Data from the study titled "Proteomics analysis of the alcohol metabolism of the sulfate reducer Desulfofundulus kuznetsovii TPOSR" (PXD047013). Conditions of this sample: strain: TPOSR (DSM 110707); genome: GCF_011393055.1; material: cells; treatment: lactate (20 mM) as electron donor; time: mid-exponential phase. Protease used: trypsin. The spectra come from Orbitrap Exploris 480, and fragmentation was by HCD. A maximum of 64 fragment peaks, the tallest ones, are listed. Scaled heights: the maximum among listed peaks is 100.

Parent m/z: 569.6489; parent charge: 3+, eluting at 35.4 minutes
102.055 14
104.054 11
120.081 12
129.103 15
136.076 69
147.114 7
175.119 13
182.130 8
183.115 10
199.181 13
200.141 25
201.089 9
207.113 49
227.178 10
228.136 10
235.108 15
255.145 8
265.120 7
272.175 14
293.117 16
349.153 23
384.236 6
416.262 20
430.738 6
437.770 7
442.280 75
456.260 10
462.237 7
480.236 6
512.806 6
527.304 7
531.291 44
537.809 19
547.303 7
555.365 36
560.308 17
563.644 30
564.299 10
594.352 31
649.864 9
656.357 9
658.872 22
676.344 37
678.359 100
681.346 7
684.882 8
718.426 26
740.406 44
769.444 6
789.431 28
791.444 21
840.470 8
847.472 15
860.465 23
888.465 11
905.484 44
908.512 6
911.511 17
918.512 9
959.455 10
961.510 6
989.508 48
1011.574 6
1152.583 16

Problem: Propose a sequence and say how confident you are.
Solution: RQVYELAEYLGIPR
Match confidence: near certain, 99%

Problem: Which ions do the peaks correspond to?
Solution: 442.280 y4, 136.076 immonium Y, 989.508 b8, 676.344 b5, 555.365 y5, 563.644 precursor-H2O(3+), 789.431 b6, 718.426 y6, 860.465 b7, 1152.583 b9, 847.472 y7, 102.055 immonium E, 272.175 y2, 175.119 y1, 918.512 y8, 255.145 y2-NH3, 547.303 b4, 430.738 b7(2+), 961.510 a8, 384.236 b3

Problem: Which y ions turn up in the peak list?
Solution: y1, y2, y4, y5, y6, y7 and y8.

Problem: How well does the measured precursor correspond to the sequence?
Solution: m/z (calc) = 569.6457; error = +5.7 ppm.

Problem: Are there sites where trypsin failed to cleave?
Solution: Cleavage did not occur after R1; the total is 1.

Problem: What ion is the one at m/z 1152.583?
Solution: m/z 1152.583 = b9; the first 9 residues (RQVYELAEY), charge 1+.